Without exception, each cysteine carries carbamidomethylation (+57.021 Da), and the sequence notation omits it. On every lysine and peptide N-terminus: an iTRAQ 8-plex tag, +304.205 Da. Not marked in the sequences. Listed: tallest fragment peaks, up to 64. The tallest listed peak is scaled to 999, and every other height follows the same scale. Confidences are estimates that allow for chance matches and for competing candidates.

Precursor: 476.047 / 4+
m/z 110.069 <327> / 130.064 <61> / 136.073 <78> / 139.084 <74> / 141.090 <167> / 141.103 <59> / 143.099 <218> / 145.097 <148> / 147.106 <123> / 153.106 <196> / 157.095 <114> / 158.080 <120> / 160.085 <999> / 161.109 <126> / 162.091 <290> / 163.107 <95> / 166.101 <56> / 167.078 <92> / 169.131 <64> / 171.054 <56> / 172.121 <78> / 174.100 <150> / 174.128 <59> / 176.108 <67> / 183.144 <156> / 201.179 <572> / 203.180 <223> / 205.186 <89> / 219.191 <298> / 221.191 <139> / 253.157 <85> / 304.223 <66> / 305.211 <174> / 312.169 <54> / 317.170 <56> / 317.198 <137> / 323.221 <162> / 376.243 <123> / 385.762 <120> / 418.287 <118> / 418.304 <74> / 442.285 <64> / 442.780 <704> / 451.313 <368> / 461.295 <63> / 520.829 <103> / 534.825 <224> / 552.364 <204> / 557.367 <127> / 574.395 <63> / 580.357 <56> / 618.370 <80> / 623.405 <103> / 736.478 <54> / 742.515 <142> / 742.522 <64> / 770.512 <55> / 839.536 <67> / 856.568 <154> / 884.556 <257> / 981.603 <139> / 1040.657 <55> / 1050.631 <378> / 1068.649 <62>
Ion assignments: 451.313 is y1+ +K; 552.364 is y2+ +T; 623.405 is y3+ +A; 736.478 is y4+ +L; 418.304 is b1+ +L; 574.395 is b2+ +R; 770.512 is b4+ +PV; 385.762 is b4++; 884.556 is b5+ +N; 442.780 is b5++; 981.603 is b6+ +P; 1068.649 is b7+ +S; 534.825 is b7++; 557.367 is b2-NH3+; 1050.631 is b7-H2O+; 742.522 is a4+; 856.568 is a5+; 305.211 is intact tag
Candidate: LRPVNPSPLATK
Reliability: confident
Also possible: none close
Intensity explained: 33% | Bond coverage: 10 of 11 | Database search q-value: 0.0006 | Order not fixed by the main ion series: P3-V4

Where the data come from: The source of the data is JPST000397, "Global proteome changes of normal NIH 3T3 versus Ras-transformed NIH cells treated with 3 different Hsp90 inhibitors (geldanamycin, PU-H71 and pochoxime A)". Taxonomy: Mus musculus. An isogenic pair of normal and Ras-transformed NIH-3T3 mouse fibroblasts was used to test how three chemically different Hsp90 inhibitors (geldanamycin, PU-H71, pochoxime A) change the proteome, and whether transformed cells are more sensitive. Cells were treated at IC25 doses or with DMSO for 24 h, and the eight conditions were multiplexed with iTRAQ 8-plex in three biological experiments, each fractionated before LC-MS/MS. Conditions of this sample: material: cultured fibroblast cells; time: 24 h treatment; medium: DMEM with 10% fetal bovine serum; mixed in run: normal NIH-3T3 and Ras-transformed NIH-3T3 cells treated with vehicle (DMSO), geldanamycin, PU-H71 or pochoxime A. enzyme=trypsin. Data were collected on TripleTOF 5600.